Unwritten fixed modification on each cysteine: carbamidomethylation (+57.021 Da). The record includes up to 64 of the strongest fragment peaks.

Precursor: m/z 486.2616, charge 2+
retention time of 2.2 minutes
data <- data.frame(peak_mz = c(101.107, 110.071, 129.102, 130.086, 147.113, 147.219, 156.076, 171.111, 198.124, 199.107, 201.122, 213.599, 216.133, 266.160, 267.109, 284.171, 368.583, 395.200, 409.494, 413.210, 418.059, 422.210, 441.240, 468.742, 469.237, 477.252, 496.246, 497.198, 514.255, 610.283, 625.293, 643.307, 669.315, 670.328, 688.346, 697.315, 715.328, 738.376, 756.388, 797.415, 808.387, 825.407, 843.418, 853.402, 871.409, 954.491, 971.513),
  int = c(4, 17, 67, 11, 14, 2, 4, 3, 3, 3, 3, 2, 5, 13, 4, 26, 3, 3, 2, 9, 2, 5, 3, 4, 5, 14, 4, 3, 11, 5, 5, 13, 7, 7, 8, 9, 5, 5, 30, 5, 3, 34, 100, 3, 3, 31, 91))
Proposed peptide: KSLETEHK
Certainty: 99%
Mods: none
Precursor error: +0.3 ppm
Bonds covered: 7 of 7
Precursor neutral mass: 970.509 Da
Explained peaks:
ion	m/z
y1	147.11
y2	284.17
y3	413.21
y4	514.26
y5	643.31
y6	756.39
y7	843.42
y7++	422.21
b2	216.13
b6	688.35
b7	825.41
y1-H2O	129.10
y1-NH3	130.09
y2-H2O	266.16
y3-H2O	395.20
y4-H2O	496.25
y5-H2O	625.29
y6-H2O	738.38
b2-H2O	198.12
b2-NH3	199.11
b4-NH3	441.24
b6-H2O	670.33
b7-NH3	808.39
a1	101.11
a7	797.42
p-H2O++	477.25
p	971.51
int SL	201.12
int EH	267.11
int ETEH	497.20
immonium H	110.07

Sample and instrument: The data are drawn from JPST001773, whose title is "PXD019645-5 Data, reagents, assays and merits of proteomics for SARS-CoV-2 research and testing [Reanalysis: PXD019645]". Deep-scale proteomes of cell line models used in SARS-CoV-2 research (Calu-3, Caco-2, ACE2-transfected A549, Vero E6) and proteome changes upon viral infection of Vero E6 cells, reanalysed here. Peptides were generated by digestion with trypsin. MS instrument: Orbitrap Fusion Lumos.